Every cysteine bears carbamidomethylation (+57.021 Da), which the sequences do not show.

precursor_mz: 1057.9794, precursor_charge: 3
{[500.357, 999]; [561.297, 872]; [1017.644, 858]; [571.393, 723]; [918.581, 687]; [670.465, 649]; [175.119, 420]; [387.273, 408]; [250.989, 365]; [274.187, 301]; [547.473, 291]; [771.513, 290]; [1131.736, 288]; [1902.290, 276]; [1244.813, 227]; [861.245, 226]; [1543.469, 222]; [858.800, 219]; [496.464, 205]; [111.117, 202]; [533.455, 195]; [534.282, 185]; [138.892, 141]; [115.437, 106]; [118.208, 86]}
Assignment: LQ[+0.9840]AHVLGGTLTVAVGGVLVAALLVFTVALLVR (fairly confident, 85%)
PTMs: deamidation on Q2
Molecular formula: C149H255N37O38
Theoretical neutral mass: 3170.9159 Da
Bond coverage: 9 of 31
Organism: Homo sapiens
Interpreted peaks:
- y1, 175.119
- y2, 274.187
- y3, 387.273
- y4, 500.357
- y5, 571.393
- y6, 670.465
- y7, 771.513
- y8, 918.581
- y9, 1017.644

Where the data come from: Derived from Homo sapiens. The method of fragmentation was HCD.